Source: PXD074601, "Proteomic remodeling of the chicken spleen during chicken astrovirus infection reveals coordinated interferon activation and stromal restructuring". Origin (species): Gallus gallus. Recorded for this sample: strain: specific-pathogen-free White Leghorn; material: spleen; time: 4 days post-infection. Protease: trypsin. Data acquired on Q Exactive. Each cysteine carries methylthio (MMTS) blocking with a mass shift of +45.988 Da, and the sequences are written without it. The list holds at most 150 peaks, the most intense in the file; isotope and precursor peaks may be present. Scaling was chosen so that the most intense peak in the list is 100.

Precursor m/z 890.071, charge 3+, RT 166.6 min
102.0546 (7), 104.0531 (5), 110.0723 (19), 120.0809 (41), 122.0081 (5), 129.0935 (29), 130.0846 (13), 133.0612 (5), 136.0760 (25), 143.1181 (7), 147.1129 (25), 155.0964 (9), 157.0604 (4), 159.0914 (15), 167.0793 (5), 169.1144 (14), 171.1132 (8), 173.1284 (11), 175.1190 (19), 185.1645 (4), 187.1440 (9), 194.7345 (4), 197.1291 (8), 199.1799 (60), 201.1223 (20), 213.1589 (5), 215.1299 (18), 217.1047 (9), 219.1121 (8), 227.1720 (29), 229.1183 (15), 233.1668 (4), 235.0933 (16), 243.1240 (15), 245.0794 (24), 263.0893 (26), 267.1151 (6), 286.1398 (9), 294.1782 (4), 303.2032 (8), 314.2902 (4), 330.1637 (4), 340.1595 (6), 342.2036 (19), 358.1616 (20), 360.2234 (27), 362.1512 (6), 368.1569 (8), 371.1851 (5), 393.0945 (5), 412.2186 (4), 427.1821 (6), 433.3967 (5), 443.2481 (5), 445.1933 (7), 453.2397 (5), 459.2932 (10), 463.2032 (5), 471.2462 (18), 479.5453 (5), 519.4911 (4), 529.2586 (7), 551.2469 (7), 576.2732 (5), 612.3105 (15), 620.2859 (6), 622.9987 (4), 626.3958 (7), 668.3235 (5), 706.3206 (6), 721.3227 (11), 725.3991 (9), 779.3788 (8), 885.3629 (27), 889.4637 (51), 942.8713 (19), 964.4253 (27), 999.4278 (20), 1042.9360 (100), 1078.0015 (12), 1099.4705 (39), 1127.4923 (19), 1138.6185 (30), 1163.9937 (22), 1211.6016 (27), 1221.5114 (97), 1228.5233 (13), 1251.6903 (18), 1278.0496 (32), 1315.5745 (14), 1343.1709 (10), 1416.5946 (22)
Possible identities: {"ILDELSLDCVRPEDCPVCAVGGVK": "very strong, 99%"}
Modifications: only the fixed ones
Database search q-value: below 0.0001
Taxon: Gallus gallus
Measured neutral mass: 2667.191 Da
Order not fixed by the main ion series: C9-V17, C18-A19, G22-V23
What each peak is:
102.0546 → imm(E)
130.0846 → y_1-NH3
143.1181 → int AV-CO
147.1129 → y_1
171.1132 → int AV
173.1284 → int LS-CO
197.1291 → int PV
199.1799 → a_2
201.1223 → int LS
227.1720 → b_2
229.1183 → int LD
303.2032 → y_3
330.1637 → int ELS
340.1595 → y_7++
342.2036 → b_3
358.1616 → int LDE
360.2234 → y_4
443.2481 → a_4
445.1933 → int DELS
453.2397 → b_4-H2O
459.2932 → y_5
471.2462 → b_4
885.3629 → y_16++
942.8713 → y_17++
999.4278 → y_18++
1042.9360 → y_19++
1099.4705 → y_20++
1163.9937 → y_21++
1221.5114 → y_22++
1278.0496 → y_23++